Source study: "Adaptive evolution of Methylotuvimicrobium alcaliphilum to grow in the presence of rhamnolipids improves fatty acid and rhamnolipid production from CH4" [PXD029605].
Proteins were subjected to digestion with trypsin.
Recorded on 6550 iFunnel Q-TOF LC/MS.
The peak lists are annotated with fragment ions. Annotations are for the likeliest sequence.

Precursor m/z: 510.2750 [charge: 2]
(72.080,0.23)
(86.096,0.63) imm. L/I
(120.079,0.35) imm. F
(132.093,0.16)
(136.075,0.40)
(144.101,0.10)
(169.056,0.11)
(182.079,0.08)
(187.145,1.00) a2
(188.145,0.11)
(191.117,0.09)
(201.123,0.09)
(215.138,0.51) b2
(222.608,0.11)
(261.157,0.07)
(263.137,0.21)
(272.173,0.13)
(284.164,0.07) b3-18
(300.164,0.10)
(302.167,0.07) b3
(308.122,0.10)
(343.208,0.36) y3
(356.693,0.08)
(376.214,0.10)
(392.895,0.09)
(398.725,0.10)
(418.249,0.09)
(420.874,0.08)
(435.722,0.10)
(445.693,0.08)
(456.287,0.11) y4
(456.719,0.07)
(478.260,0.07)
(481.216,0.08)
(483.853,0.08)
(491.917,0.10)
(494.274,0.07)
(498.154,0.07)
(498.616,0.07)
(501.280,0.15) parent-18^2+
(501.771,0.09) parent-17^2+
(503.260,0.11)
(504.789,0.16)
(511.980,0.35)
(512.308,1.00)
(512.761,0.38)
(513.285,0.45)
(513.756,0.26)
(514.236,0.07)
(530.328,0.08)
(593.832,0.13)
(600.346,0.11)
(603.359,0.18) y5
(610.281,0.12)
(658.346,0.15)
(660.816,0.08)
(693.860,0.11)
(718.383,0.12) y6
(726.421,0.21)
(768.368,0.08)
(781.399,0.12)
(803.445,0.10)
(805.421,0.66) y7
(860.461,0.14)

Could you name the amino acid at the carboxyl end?
R (arginine).

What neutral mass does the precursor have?
Applying (m/z − 1.00728) × 2 yields 1018.535 Da.

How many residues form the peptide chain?
The peptide is 9 residues long.

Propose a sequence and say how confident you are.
{"TLSDFLPAR": "99%"}

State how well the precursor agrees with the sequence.
Error -9.1 ppm vs. calculated m/z 510.2796.

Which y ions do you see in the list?
y3, y4, y5, y6 and y7.